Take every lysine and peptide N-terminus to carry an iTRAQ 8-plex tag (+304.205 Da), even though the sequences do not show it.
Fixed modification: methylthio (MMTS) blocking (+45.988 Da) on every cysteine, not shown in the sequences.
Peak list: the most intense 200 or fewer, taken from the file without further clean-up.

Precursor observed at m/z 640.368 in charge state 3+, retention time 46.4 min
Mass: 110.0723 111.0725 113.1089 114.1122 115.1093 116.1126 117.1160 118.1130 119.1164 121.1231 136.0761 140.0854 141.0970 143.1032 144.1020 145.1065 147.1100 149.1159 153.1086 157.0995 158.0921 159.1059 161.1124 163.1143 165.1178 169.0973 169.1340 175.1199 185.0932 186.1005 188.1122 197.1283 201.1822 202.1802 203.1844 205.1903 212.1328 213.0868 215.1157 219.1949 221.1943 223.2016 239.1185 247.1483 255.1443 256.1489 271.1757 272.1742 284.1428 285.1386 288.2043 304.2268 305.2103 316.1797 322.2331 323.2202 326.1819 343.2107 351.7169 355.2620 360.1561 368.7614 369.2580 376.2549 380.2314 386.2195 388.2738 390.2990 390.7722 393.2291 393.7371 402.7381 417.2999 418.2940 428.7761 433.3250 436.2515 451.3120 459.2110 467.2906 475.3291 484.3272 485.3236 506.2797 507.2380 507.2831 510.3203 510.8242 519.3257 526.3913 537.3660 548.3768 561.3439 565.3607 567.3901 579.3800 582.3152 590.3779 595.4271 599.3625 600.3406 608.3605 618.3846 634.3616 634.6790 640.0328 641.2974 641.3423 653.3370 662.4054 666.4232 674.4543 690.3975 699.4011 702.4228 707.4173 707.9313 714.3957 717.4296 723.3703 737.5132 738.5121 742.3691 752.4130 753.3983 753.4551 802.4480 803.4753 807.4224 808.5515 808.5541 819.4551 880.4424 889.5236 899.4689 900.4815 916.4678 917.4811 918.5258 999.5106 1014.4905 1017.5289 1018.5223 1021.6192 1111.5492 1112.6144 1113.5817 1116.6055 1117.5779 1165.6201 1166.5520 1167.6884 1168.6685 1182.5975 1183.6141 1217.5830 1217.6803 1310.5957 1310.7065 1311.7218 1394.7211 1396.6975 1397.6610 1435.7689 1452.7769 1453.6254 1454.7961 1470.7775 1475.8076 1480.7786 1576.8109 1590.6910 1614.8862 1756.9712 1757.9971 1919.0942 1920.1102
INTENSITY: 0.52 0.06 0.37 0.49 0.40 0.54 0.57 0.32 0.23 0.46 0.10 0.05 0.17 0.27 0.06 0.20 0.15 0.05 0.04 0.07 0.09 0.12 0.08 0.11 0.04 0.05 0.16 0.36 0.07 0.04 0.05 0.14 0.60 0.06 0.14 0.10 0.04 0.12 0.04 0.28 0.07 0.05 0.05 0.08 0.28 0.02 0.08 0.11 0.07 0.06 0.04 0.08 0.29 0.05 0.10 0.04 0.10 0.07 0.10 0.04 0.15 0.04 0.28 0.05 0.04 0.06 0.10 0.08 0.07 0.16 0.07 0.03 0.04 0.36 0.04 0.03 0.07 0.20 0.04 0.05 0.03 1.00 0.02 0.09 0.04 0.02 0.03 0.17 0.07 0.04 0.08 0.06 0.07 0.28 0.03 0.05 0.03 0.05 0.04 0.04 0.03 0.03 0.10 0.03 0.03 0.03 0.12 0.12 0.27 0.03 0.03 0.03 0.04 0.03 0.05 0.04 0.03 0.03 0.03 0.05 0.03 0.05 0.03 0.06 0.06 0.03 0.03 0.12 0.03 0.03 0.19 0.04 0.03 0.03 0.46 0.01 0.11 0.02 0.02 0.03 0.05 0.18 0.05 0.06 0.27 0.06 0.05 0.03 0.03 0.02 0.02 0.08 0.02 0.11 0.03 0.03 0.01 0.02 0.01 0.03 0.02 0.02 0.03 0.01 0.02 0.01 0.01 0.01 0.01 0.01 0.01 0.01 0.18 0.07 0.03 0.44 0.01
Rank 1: KAPDFVFYAPR [0.99]
Formula: C78[13C]14H139N21[15N]2O21
Theoretical neutral mass: 1918.0926 Da
Matched intensity: 37%
Bonds covered: 10 of 10
Stretches of unproven order: none
Identified fragments:
- 175.1199: y1
- 272.1742: y2
- 343.2107: y3
- 506.2797: y4
- 653.3370: y5
- 752.4130: y6
- 899.4689: y7
- 1014.4905: y8
- 1111.5492: y9
- 1182.5975: y10
- 737.5132: b1
- 369.2580: b1^2+
- 808.5541: b2
- 510.8242: b4^2+
- 1167.6884: b5
- 707.4173: b7^2+
- 158.0921: y1-NH3
- 255.1443: y2-NH3
- 326.1819: y3-NH3
- 634.3616: precursor-H2O^3+
- 1919.0942: precursor
- 360.1561: int PDF
- 136.0761: imm(Y)
- 113.1089: reporter
- 114.1122: reporter
- 115.1093: reporter
- 116.1126: reporter
- 117.1160: reporter
- 118.1130: reporter
- 119.1164: reporter
- 256.1489: y2-NH3 isotope
- 507.2831: y4 isotope
- 1920.1102: precursor isotope

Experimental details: Species sampled: Homo sapiens. Conditions of this sample: strain: Calu-3; material: cells. The enzyme used for digestion was trypsin. The mass spectrometer used for acquisition was TripleTOF 5600.